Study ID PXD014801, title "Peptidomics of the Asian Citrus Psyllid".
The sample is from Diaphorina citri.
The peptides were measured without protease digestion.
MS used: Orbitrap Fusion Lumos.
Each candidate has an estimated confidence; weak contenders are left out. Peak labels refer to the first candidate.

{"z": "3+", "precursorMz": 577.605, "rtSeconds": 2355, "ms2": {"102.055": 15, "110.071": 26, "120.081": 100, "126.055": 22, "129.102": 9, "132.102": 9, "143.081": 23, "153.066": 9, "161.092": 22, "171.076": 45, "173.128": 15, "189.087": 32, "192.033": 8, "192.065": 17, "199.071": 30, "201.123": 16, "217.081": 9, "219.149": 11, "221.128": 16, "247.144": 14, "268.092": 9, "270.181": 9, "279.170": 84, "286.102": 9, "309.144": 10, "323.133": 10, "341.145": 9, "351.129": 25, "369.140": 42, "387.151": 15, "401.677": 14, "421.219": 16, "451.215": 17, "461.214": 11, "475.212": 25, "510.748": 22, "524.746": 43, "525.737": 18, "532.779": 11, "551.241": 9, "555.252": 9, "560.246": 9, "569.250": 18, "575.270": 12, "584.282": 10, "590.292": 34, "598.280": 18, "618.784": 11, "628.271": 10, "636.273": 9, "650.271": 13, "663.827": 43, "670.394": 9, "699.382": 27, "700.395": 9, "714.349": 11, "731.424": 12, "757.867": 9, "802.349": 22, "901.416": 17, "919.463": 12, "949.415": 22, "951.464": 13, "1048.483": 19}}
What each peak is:
  102.055 a1
  110.071 H immonium
  120.081 F immonium
  132.102 y1
  189.087 a2
  199.071 b2-H2O
  217.081 b2
  279.170 y2
  286.102 b3-H2O
  387.151 b4-H2O
  421.219 PSHV internal
  532.779 y9^2
  590.292 y10^2
  663.827 y11^2
  699.382 y6
  714.349 y12^2
  757.867 y13^2
  951.464 y8
Top hit: ESSTFDIDHPSHVFL
Conf.: 99%
Elemental formula: C78H111N19O26 | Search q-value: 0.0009 | Source protein: Uncharacterized protein LOC113469268 (LOC113469268, A0A3Q0J7F0) | Position in protein: 278-292 | Organism: Diaphorina citri